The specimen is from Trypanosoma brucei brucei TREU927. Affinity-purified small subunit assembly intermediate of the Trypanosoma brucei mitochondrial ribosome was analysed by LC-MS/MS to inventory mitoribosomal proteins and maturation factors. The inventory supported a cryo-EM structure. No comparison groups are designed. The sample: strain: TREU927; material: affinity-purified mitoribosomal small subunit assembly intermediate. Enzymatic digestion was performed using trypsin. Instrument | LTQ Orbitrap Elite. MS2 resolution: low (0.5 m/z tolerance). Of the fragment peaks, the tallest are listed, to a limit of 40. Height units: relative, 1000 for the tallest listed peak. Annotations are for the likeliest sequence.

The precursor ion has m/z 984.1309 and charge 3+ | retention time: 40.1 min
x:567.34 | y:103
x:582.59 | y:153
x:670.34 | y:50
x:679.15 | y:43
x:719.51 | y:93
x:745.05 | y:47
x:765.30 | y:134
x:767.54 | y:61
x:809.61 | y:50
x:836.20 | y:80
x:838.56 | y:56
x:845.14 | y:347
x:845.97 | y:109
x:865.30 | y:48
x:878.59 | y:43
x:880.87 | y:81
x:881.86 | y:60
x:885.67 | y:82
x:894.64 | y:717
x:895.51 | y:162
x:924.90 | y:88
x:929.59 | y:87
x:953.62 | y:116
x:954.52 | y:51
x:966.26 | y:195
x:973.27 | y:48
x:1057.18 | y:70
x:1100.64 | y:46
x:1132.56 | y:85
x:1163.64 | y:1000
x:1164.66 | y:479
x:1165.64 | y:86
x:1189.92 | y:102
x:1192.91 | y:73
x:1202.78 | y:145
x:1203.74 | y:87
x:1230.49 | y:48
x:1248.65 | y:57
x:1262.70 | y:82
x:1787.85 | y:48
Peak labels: 567.34 y5; 767.54 y7 +AE; 953.62 y9 +DA; 1163.64 y11 +PI; 582.59 y11^2+; 1262.70 y12 +V; 1189.92 y23^2+; 1100.64 b9; 745.05 b13^2+; 809.61 b14^2+ +E; 845.14 b15^2+ +A; 1787.85 b16 +V; 894.64 b16^2+; 1057.18 b19^2+ +PID; 1192.91 b22^2+ +AAE; 670.34 b5-H2O; 885.67 b16-H2O^2+; 836.20 b15-H2O^2+ or y24^3+; 954.52 y9 isotope; 1164.66 y11 isotope
Top hit: FC[Carbamidomethyl]HKDPDTVASVMEAVPIDAAEPTHGR
Match confidence: good, 90%
Alternative assignments: nothing close
Modifications: carbamidomethylation on C2; Calculated mass: 2949.3749 Da; Mass error: -1.4 ppm; Share of listed intensity explained: 68%; Source protein: Mitochondrial RNA binding complex 1 subunit (27H14.10, Q585T1); Residues: 53-79; Species: Trypanosoma brucei; Measured neutral mass: 2949.371 Da; Residues the ladder does not order: F1-K4, D5-V9, A10-M13, P17-I18, A21-E22, P23-R27